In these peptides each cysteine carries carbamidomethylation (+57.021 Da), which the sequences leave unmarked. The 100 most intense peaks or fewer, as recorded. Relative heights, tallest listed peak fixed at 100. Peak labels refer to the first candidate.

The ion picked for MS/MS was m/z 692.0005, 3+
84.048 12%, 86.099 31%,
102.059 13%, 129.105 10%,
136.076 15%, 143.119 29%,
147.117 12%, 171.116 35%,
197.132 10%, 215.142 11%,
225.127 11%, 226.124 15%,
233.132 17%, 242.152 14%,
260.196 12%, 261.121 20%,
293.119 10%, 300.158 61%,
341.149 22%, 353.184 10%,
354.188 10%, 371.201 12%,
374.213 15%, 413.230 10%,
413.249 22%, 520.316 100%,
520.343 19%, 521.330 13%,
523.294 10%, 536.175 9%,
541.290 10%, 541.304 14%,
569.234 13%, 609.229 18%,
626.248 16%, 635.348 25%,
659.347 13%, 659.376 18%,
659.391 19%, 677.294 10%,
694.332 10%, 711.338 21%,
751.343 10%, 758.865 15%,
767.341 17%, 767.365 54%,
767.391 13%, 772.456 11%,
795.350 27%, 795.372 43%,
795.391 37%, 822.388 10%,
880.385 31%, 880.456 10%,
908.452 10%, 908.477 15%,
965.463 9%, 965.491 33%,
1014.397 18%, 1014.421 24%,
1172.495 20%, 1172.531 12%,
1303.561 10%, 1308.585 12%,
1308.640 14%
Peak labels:
y2+: 260.20
y4+: 520.32
y5+: 635.35
y6+: 795.37
y7+: 908.45
y8+: 965.46
y11+: 1308.59
y13++: 767.37
b2+: 171.12
b3+: 300.16
b4+: 413.25
b5+: 541.30
y14-H2O++: 822.39
b5-H2O+: 523.29
a2+: 143.12
PQD internal: 341.15
PQDNN internal: 569.23
L/I immonium: 86.10
Y immonium: 136.08
Call: GLELQPQDNNGLCDPYIK (0.99)
Formula: C89H140N24O31S
Monoisotopic mass: 2072.9837 Da
Intensity explained: 43%
Cleavages seen: 11 of 17
From protein: Myoferlin (MYOF, Q9NZM1)
Location: 1562-1579
Organism: Homo sapiens
Measured neutral mass: 2072.980 Da

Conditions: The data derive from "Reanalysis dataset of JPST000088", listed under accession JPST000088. This sample is of Homo sapiens origin. The digest was prepared with trypsin. Instrument for these spectra: TripleTOF 5600.